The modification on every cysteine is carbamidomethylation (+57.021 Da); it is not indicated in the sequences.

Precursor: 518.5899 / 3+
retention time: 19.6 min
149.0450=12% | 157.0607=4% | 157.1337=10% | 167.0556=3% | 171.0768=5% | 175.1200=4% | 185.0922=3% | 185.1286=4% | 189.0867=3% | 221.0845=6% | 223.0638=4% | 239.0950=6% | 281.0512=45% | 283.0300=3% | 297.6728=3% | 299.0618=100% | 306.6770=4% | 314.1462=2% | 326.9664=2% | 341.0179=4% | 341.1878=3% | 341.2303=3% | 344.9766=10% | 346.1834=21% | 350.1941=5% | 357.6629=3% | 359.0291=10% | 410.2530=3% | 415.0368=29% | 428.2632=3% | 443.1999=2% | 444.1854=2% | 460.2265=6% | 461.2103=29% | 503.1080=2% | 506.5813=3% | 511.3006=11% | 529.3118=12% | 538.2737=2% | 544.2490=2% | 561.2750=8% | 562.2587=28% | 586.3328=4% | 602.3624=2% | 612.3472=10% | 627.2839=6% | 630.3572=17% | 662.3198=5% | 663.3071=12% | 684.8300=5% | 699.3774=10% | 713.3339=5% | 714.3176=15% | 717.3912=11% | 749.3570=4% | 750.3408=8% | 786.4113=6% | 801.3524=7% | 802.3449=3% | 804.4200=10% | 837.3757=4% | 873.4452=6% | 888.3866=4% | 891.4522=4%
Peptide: RALSTTSSSTTN[+0.9840]GNR, secure, 98%
Mods: deamidation on N12
Elemental formula: C59H104N22O27
Monoisotopic mass: 1552.7441 Da
Precursor mass error: +2.4 ppm
Protein: Cerebral cavernous malformations 2 protein (CCM2, Q9BSQ5)
Taxon: Homo sapiens
Order not fixed by the main ion series: R1-L3, G13-N14
Identified fragments:
  175.1200 y1
  306.6770 b6-H2O^2
  341.2303 b3
  346.1834 y3
  350.1941 b7-H2O^2
  410.2530 b4-H2O
  428.2632 b4
  443.1999 y4-H2O
  444.1854 y4-NH3
  461.2103 y4
  511.3006 b5-H2O
  529.3118 b5
  538.2737 b11-H2O^2
  544.2490 y5-H2O
  562.2587 y5
  602.3624 a6
  612.3472 b6-H2O
  630.3572 b6
  663.3071 y6
  699.3774 b7-H2O
  717.3912 b7
  750.3408 y7
  786.4113 b8-H2O
  804.4200 b8
  837.3757 y8
  873.4452 b9-H2O
  891.4522 b9

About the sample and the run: Biological source: Homo sapiens. Digestion protease: trypsin. Acquired with HCD fragmentation.